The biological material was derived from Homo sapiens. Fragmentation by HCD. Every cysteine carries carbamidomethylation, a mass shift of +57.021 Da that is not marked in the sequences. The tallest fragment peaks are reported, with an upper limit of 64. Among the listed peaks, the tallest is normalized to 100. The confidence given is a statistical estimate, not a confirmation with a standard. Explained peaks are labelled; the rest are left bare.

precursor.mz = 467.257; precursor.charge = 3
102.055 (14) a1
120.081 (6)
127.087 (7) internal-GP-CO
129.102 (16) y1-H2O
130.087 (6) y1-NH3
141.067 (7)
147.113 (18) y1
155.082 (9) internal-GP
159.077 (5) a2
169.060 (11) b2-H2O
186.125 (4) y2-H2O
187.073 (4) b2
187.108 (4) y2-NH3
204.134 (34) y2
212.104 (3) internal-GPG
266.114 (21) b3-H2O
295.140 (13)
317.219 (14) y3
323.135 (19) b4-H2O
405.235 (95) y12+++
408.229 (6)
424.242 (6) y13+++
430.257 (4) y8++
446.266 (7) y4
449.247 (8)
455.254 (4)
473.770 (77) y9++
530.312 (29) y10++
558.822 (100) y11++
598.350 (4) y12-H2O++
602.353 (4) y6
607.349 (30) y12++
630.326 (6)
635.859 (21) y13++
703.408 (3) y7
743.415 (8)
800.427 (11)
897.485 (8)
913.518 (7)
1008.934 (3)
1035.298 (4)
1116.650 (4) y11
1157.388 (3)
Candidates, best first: {"EGPGLSRTGVELGK": "confident"}
Mods: none
Calculated monoisotopic mass: 1398.7467 Da
Share of listed intensity explained: 86%
Backbone bonds with an ion: 12 of 13